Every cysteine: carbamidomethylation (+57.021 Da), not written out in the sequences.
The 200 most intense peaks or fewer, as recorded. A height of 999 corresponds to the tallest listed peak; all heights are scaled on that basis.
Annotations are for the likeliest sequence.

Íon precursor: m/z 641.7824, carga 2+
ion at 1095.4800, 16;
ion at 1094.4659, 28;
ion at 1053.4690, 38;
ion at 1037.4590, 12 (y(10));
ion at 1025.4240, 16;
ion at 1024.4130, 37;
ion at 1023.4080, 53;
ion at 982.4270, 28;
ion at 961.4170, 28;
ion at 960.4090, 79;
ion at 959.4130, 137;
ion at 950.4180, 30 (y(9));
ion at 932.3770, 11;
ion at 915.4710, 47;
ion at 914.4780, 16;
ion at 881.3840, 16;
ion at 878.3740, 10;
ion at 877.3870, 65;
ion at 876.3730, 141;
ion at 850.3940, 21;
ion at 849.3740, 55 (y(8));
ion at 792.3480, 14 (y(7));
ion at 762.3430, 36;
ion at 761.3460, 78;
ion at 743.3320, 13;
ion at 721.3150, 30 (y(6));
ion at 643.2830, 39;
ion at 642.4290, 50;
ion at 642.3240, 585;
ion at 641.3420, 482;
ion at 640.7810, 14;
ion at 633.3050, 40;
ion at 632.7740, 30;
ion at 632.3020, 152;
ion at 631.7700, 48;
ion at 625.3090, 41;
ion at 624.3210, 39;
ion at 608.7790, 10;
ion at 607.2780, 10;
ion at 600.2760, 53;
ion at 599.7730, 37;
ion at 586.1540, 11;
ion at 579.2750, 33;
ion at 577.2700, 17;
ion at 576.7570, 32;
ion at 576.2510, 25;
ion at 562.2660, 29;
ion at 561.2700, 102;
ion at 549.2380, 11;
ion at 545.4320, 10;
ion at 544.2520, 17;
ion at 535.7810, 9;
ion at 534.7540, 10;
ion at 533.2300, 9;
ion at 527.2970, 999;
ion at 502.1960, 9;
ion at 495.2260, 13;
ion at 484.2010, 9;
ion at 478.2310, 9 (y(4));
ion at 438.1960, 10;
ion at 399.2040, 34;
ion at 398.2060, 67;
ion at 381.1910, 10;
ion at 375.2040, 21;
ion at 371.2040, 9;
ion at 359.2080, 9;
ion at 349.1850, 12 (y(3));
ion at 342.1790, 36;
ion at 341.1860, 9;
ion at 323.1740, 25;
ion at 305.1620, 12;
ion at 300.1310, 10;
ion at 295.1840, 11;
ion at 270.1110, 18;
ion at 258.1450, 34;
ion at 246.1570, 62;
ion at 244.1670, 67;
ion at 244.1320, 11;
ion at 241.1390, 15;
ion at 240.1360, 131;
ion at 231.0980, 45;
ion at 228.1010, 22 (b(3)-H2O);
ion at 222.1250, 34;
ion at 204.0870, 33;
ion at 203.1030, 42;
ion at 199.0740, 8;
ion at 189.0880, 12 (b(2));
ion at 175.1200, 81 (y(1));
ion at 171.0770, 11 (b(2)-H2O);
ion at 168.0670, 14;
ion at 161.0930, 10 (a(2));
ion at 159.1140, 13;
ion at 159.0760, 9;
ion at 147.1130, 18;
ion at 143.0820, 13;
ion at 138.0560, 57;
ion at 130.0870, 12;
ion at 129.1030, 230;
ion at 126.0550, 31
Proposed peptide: STGSTGANEESSR
Est. probability: 90%
Competing matches: n/a
Modified residues: none
Molecular formula: C47H79N17O25
Monoisotopic mass: 1281.5433 Da
Error: +5.4 ppm
Measured neutral mass: 1281.550 Da

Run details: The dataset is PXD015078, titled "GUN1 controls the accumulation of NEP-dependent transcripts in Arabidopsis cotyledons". Source species: Arabidopsis thaliana. Recorded for this sample: strain: Col-0; genotype: wild type; material: seedlings (cotyledons); treatment: lincomycin; time: 6 days after sowing; extract: soluble protein fraction. Proteins were subjected to digestion with trypsin. Spectra were acquired on Q Exactive.